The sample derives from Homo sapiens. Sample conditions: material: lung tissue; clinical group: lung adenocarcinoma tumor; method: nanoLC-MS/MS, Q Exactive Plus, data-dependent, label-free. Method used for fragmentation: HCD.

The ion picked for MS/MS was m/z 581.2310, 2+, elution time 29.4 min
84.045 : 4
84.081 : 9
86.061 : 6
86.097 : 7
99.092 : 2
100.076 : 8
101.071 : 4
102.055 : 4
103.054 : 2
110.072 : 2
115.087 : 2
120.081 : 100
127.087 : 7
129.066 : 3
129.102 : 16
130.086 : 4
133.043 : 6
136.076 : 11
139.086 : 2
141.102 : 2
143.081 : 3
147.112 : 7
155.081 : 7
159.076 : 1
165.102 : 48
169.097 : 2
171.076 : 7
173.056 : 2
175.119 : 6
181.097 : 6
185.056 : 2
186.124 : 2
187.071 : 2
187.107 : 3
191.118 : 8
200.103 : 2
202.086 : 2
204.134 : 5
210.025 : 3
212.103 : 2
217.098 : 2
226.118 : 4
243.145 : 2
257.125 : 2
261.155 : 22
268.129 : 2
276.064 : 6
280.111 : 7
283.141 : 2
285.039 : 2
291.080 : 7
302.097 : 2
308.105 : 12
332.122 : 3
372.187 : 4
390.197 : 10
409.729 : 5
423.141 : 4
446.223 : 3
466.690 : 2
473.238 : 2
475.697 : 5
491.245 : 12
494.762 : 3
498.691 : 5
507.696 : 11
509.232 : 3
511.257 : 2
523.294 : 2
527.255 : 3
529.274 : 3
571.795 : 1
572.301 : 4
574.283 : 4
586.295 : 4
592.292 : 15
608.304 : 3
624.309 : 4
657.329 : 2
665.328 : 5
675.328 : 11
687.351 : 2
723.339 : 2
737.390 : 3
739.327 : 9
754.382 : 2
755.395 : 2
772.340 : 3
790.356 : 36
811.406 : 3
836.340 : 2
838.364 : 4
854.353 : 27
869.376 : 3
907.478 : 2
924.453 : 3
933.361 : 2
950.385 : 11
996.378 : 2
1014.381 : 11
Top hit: FC[+57.0215]DM[+15.9949]TTEGGK
Assignment confidence: near certain
Calculated mass: 1160.4478 Da | Intensity explained: 59% | Bond coverage: 9 of 9 | Measured neutral mass: 1160.447 Da | Residues the ladder does not order: none
Matched peaks: imm(F) 120.08 | y8-CH4SO+ 790.36 | y8+ 854.35 | y3+ 261.16 | y1-H2O+ 129.10 | y6+ 592.29 | y5+ 491.25 | b2+ 308.11 | y9-CH4SO+ 950.39 | y7-CH4SO+ 675.33 | y9++ 507.70 | y9+ 1014.38 | y4+ 390.20 | imm(K-NH3) 84.08 | y7+ 739.33 | a2+ 280.11 | y1+ 147.11 | int(C[+57.0215]D) 276.06 | imm(C(cam)) 133.04 | y9-CH4SO++ 475.70 | y2+ 204.13 | y9-H2O++ 498.69 | y4-H2O+ 372.19 | imm(E) 102.06 | y1-NH3+ 130.09 | imm(E-H2O) 84.05 | y6-H2O+ 574.28 | y2-NH3+ 187.11 | y8-H2O+ 836.34 | int(EG) 187.07 | y2-H2O+ 186.12 | y3-H2O+ 243.15 | y9-H2O+ 996.38 | y5-H2O+ 473.24 | int(EG-CO) 159.08